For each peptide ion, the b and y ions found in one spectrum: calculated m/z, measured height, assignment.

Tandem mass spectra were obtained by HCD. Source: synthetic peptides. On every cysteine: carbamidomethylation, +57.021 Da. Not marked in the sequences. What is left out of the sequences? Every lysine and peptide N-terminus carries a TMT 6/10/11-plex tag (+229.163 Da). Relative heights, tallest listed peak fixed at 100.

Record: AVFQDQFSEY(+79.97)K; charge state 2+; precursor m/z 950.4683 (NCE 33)
301.207	83 "b1"
376.276	44 "y1"
400.276	91 "b2"
547.344	45 "b3"
619.305	32 "y2"
675.403	32 "b4"
748.348	12 "y3"
790.430	100 "b5"
835.380	41 "y4"
982.448	26 "y5"
1065.557	20 "b7"
1110.507	10 "y6"
1152.589	8 "b8"
1225.534	21 "y7"
1281.631	12 "b9"
1353.593	3 "y8"
1500.661	21 "y9"
1524.661	7 "b10"
1599.729	11 "y10"

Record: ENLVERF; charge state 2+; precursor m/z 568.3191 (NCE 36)
166.086	18 "y1"
322.187	35 "y2"
359.213	15 "b1"
451.230	6 "y3"
473.256	40 "b2"
485.780	26 "b6(2+)"
550.298	7 "y4"
586.340	100 "b3"
663.382	11 "y5"
685.408	71 "b4"
777.425	30 "y6"
814.451	67 "b5"

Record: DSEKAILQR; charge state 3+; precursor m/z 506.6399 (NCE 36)
175.119	79 "y1"
303.178	5 "y2"
345.197	19 "b1"
416.262	7 "y3"
432.229	5 "b2"
459.768	23 "b4(2+)"
479.324	16 "y6(2+)"
495.287	77 "b5(2+)"
529.346	5 "y4"
543.845	5 "y7(2+)"
551.829	100 "b6(2+)"
561.272	7 "b3"
587.361	51 "y8(2+)"
600.383	9 "y5"
608.371	58 "b7(2+)"
672.400	53 "b8(2+)"
1102.651	2 "b6"